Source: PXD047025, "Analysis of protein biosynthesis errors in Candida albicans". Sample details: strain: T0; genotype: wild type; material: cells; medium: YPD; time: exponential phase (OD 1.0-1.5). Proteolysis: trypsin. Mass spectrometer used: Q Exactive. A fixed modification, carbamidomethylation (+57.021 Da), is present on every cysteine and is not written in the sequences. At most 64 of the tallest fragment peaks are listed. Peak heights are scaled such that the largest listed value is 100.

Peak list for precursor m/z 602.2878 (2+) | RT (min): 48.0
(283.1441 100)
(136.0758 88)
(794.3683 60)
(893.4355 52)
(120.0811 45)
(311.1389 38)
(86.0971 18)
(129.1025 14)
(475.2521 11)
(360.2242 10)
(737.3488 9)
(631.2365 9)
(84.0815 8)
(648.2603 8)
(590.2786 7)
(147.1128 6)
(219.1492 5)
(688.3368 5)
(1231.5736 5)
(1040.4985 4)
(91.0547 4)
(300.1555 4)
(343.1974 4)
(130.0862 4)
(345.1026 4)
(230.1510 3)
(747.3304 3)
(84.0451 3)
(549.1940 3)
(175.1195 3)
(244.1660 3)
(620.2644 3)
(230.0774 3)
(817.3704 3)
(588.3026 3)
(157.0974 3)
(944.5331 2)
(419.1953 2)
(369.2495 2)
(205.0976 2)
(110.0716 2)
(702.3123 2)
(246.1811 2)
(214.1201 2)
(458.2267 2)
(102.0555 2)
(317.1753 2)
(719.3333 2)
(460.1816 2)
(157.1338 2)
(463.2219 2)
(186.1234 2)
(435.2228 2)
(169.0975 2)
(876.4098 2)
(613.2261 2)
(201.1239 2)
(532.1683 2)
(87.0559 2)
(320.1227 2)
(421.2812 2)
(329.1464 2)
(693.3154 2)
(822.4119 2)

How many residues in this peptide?
10 residues.

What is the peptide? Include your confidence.
YFVGFDDNVK
Conf.: high, 99%

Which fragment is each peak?
84.0815 is imm K-NH3 | 87.0559 is imm N | 120.0811 is imm F | 129.1025 is y1-H2O | 130.0862 is y1-NH3 | 136.0758 is imm Y | 147.1128 is y1 | 157.0974 is int VG | 186.1234 is int NV-CO | 205.0976 is int GF | 214.1201 is int NV | 230.0774 is int DN | 246.1811 is y2 | 283.1441 is a2 | 311.1389 is b2 | 320.1227 is int GFD | 329.1464 is int DNV | 343.1974 is y3-NH3 | 345.1026 is int DDN | 360.2242 is y3 | 419.1953 is int VGFD | 458.2267 is y4-NH3 | 475.2521 is y4 | 590.2786 is y5 | 719.3333 is y6-H2O | 737.3488 is y6 | 794.3683 is y7 | 876.4098 is y8-NH3 | 893.4355 is y8 | 1040.4985 is y9
Looks chimeric with: LADYIPGPYENEQAAR (3+), giving 175.1195 is y1 | 300.1555 is b3 | 463.2219 is b4 | 688.3368 is y6 | 1231.5736 is y11